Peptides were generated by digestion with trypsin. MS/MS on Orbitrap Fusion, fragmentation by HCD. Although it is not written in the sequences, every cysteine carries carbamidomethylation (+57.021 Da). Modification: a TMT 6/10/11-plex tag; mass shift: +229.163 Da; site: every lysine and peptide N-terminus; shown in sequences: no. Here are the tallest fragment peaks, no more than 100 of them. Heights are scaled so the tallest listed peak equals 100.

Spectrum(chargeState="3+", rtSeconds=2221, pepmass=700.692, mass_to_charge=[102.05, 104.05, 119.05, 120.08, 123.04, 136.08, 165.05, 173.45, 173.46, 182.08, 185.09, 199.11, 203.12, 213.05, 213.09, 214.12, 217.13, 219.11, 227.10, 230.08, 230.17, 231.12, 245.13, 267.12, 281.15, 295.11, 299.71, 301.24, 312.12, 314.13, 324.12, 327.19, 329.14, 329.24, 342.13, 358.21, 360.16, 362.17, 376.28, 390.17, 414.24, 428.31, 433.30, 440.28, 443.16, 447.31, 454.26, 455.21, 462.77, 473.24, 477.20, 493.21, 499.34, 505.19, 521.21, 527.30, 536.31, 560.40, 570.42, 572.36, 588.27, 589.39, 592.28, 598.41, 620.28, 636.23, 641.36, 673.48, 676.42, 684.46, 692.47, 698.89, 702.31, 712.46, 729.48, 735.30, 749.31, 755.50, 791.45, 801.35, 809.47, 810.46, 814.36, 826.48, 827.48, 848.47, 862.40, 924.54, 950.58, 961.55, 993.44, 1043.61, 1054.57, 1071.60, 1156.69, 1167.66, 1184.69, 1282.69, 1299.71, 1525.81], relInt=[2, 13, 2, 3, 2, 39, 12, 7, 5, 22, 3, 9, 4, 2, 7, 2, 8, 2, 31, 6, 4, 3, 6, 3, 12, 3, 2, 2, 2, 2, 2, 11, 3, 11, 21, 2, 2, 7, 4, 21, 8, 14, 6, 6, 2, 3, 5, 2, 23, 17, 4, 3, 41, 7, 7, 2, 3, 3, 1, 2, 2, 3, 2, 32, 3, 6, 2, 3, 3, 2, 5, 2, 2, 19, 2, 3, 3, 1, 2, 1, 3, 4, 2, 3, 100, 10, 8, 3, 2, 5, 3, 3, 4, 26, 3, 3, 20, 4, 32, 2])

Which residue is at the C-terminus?
Tyrosine [Y].

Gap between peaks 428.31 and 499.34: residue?
It works out to 71.03, which fits alanine (A) (residue mass 71.04).

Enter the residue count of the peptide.
The peptide has 16 residues.

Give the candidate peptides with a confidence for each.
1) VVAVNDPFIDPEYMVY | firm, 99%

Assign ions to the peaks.
immonium E at 102.05, immonium M at 104.05, immonium F at 120.08, immonium Y at 136.08, y1 at 182.08, internal-DP-CO at 185.09, internal-PE-CO at 199.11, internal-MV-CO at 203.12, internal-DP at 213.09, internal-VN at 214.12, internal-PF-CO at 217.13, internal-PE at 227.10, internal-ND at 230.08, intact tag at 230.17, internal-MV at 231.12, internal-PF at 245.13, internal-YM-CO at 267.12, y2 at 281.15, internal-YM at 295.11, a1 at 301.24, internal-DPE-H2O at 324.12, internal-VND at 329.14, b1 at 329.24, internal-DPE at 342.13, internal-PFI at 358.21, internal-DPF at 360.16, internal-PEY at 390.17, b2 at 428.31, internal-IDPE at 455.21, internal-DPFI at 473.24, b3 at 499.34, internal-DPEY at 505.19, internal-PEYM at 521.21, a4 at 570.42, b4 at 598.41, internal-PEYMV at 620.28, a5 at 684.46, b5 at 712.46, y6 at 801.35, b6-H2O at 809.47, b6-NH3 at 810.46, b6 at 827.48, b7 at 924.54, a8 at 1043.61, b8-NH3 at 1054.57, b8 at 1071.60, a9 at 1156.69, b9-NH3 at 1167.66, b9 at 1184.69, b10-NH3 at 1282.69, b10 at 1299.71, b12 at 1525.81

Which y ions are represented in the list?
y1, y2 and y6.

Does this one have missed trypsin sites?
It has none.

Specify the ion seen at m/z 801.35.
m/z 801.35 is labelled y6, which refers to the last 6 residues (PEYMVY), charge 1+.

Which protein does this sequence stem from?
Glyceraldehyde-3-phosphate dehydrogenase, testis-specific (GAPDHS, O14556), residues 101 to 116.